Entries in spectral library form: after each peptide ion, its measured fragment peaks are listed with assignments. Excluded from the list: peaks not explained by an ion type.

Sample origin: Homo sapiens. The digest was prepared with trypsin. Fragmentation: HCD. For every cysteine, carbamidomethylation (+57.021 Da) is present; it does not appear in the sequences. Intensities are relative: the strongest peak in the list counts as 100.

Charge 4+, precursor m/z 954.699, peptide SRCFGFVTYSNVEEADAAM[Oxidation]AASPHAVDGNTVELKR
120.080 9 immonium F
136.075 56 immonium Y
175.119 31 y1+
202.082 13 int SN
237.123 25 int TY-CO
265.118 16 int TY
365.144 20 int YSN
416.298 12 y3+
445.154 8 int EEAD
469.218 16 b8-H2O++
478.224 22 b8++
594.267 23 b10-H2O++
608.258 13 b5+
660.294 14 b11++
669.858 17 y12++
709.826 18 b12++
718.386 45 y13++
727.336 13 a6+
755.326 51 b6+
761.899 13 y14++
765.835 13 b13-NH3++
797.422 11 y15++
826.400 20 a7+
832.934 30 y16++
854.397 100 b7+
874.450 26 y17-CH4SO++
906.452 31 y17++
916.519 61 y8+
937.430 35 b8-H2O+
941.972 31 y18++
945.488 24 y19-CH4SO++
977.490 31 y19++
1003.003 23 y20-CH4SO++
1031.544 30 y9+
1035.009 37 y20++
1038.523 16 y21-CH4SO++
1039.021 28 y21-CH4SO++ M+1
1070.520 43 y21++
1118.510 41 b9+
1130.605 27 y10+
1135.038 15 y22++
1167.561 16 y23-CH4SO++
1188.519 12 b10-NH3+
1190.556 18 y23-H2O++
1199.569 49 y23++
1201.648 31 y11+
1205.529 18 b10+
1249.087 14 y24++
1319.579 38 b11+
1338.698 16 y12+
1339.692 17 y12+ M+1
1418.634 18 b12+
1435.761 64 y13+
1522.789 41 y14+
1664.855 17 y16+
Reliability: very strong

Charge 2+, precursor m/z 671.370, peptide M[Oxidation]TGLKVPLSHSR
175.118 3 y1+
185.092 2 b2-CH4SO+
231.080 2 b2-H2O+
242.186 1 int LK
249.090 22 b2+
262.151 2 y2+
288.100 2 b3-H2O+
306.111 9 b3+
348.692 2 y6++
355.198 6 b4-CH4SO+
391.203 6 a4+
398.277 2 int GLKV
419.194 5 b4+
486.240 3 y4+
582.358 12 b6-CH4SO+
597.854 2 y11++
628.351 3 b6-H2O+
639.370 24 parent-CH4SO++
646.359 9 b6+
662.370 2 parent-H2O++
662.867 2 parent-H2O++ M+1
679.350 3 y6-NH3+
696.378 100 y6+
795.447 32 y7+
923.544 23 y8+
1036.623 3 y9+
1093.644 5 y10+
Reliability: very strong

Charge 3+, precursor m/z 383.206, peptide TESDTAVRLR
102.055 3 immonium E
112.087 2 immonium R-NH3
175.119 12 y1+
203.068 1 int SD
203.103 29 a2+
213.087 1 b2-H2O+
231.097 9 b2+
288.203 3 y2+
307.707 3 y5++
358.232 39 y6++
377.205 5 parent-H2O+++
407.229 1 y7-NH3++
415.746 7 y7++
427.278 4 y3-NH3+
450.254 4 y8-H2O++
459.262 100 y8++
514.777 13 y9-H2O++
523.783 30 y9++
526.345 5 y4-NH3+
597.383 3 y5-NH3+
698.436 2 y6-NH3+
Reliability: very strong